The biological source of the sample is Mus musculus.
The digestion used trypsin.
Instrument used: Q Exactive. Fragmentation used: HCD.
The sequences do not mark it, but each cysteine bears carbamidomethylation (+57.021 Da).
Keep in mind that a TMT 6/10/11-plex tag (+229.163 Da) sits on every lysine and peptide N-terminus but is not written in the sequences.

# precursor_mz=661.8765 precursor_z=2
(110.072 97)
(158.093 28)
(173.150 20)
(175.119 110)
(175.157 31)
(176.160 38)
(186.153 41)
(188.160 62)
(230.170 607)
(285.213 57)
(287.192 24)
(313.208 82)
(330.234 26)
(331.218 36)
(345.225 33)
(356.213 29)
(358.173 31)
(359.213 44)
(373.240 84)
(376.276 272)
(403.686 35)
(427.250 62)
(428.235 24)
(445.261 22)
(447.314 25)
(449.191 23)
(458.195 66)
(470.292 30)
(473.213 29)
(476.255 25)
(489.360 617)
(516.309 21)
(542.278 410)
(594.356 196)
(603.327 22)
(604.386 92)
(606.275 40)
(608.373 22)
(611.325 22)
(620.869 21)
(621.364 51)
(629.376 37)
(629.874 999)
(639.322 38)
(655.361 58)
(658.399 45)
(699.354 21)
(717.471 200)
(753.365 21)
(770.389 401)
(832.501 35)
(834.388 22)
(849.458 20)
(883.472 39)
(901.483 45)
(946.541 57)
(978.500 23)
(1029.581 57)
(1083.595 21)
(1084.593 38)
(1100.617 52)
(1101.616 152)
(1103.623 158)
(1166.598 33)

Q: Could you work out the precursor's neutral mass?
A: 1321.738 Da, the result of (m/z minus 1.00728) times 2.

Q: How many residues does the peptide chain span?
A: Length: 7 residues.

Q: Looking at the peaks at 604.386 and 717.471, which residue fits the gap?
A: The gap equals 113.085 and corresponds to leucine or isoleucine (L/I), which has a residue mass of 113.084.

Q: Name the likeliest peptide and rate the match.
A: M[+15.9949]NDLDLK [very strong, 99%]

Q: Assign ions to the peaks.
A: 230.17 (tag ion) | 376.28 (y1) | 427.25 (b2-CH4SO) | 489.36 (y2) | 542.28 (b3-CH4SO) | 604.39 (y3) | 606.28 (b3) | 629.87 (precursor-CH4SO++) | 655.36 (b4-CH4SO) | 717.47 (y4) | 770.39 (b5-CH4SO) | 832.50 (y5) | 834.39 (b5) | 883.47 (b6-CH4SO) | 946.54 (y6)